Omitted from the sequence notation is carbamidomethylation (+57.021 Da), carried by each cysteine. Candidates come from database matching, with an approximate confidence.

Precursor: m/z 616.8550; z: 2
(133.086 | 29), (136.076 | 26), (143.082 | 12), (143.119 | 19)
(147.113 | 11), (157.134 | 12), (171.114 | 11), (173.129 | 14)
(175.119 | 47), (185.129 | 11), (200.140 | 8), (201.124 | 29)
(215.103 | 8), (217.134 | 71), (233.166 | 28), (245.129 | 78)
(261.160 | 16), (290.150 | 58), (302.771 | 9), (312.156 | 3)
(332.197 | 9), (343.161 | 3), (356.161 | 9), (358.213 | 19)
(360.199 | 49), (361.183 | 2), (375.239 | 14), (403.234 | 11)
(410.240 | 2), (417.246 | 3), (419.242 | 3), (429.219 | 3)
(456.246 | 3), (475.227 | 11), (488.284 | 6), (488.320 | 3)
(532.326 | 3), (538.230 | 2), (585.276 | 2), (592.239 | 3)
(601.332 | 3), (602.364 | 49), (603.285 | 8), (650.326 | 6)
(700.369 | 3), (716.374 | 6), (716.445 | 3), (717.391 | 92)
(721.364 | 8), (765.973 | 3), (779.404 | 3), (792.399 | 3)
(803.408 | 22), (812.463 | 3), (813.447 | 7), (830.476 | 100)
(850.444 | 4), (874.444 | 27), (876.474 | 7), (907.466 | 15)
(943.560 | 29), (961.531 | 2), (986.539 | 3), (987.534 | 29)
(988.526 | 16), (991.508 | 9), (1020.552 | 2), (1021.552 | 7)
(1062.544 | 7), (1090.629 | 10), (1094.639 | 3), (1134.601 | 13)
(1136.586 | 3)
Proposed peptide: AAFLLDNLLSR (99%)
Molecular formula: C56H93N15O16 | Intensity explained: 48% | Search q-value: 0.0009 | Observed mass: 1231.695 Da
Ion assignments: 143.082 b2 | 173.129 int. LS-CO | 175.119 y1 | 201.124 int. LS | 233.166 int. FL-CO | 261.160 int. FL | 290.150 b3 | 332.197 int. AFL | 343.161 int. LDN | 358.213 y3-NH3 | 375.239 y3 | 403.234 b4 | 456.246 int. LLDN | 488.320 y4 | 602.364 y5 | 700.369 y6-NH3 | 717.391 y6 | 812.463 y7-H2O | 813.447 y7-NH3 | 830.476 y7 | 943.560 y8 | 1090.629 y9
Probably co-isolated: GQTGQQLLIGAYQALER (3+), giving 417.246 y3 | 488.284 y4 | 779.404 y6 | 850.444 y7 | 907.466 y8 | 1020.552 y9

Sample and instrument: The digest was prepared with trypsin. MS instrument: Q Exactive.